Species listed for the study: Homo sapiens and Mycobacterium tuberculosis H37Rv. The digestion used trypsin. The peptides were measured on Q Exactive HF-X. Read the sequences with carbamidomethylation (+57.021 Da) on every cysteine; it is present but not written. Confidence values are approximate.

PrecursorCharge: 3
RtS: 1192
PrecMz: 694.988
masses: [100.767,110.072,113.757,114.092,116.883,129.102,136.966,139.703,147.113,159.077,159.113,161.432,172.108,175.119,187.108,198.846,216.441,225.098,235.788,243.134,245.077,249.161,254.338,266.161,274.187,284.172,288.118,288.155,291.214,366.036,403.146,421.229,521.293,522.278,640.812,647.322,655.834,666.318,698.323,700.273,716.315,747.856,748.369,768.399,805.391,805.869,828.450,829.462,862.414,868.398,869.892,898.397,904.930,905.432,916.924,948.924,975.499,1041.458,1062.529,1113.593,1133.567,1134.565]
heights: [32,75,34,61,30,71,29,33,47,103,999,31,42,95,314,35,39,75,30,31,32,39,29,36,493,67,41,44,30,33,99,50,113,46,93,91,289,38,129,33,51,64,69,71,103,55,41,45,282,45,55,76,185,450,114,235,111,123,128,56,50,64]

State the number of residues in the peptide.
It contains 20 residues.

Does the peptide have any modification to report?
Yes, the peptide bears oxidation on M9.

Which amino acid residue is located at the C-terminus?
Lysine, i.e. K.

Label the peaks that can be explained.
110.072 = Imm-H, 129.102 = y1-H2O, 147.113 = y1, 159.077 = int TG, 159.113 = a2, 187.108 = b2, 245.077 = int ED, 266.161 = y2-H2O, 284.172 = y2, 288.118 = int TGE, 288.155 = b3, 403.146 = int TGED, 421.229 = y3, 522.278 = y4, 640.812 = y12 2+, 666.318 = y13-CH4SO 2+, 698.323 = y13 2+, 747.856 = y14 2+, 748.369 = y6, 805.391 = y7, 862.414 = y8, 869.892 = y16 2+, 898.397 = y17 2+, 916.924 = y18-CH4SO 2+, 948.924 = y18 2+, 975.499 = y9, 1062.529 = y10, 1133.567 = y11, 1134.565 = y11 iso1

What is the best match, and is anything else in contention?
SVTGEDVDM[Oxidation]ASLGGPETHHK, 99%